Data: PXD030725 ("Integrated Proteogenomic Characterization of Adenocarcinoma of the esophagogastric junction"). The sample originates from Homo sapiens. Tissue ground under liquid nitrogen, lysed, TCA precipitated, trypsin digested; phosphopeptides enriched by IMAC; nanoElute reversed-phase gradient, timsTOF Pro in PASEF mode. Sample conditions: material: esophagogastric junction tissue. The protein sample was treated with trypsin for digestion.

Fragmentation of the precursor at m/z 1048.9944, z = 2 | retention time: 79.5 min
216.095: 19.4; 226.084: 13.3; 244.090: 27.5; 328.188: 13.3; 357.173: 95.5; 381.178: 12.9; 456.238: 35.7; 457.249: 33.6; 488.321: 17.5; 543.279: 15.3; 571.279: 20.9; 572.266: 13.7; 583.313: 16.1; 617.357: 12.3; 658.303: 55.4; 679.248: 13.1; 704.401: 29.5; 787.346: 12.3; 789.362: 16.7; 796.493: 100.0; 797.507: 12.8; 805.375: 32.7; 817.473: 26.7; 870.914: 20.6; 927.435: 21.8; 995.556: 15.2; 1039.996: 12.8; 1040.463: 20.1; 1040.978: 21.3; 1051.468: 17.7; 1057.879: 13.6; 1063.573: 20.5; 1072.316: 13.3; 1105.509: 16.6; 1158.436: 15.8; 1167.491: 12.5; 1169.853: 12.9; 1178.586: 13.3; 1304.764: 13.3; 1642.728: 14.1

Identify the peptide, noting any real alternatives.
{"NEIVDSFDDMNLSESLLR": "99%"}

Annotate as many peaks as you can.
m/z 216.10: a2
m/z 226.08: b2-H2O
m/z 244.09: b2
m/z 328.19: int IVD
m/z 357.17: b3
m/z 456.24: b4
m/z 488.32: y4
m/z 543.28: a5
m/z 571.28: b5
m/z 617.36: y5
m/z 658.30: b6
m/z 704.40: y6
m/z 787.35: b7-H2O
m/z 805.38: b7
m/z 817.47: y7
m/z 870.91: y15++
m/z 927.44: y16++
m/z 1040.00: p-H2O++
m/z 1040.46: p-NH3++

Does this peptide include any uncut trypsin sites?
There are none.

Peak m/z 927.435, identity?
That peak, m/z 927.435, is y16++: the last 16 residues (IVDSFDDMNLSESLLR), charge 2+.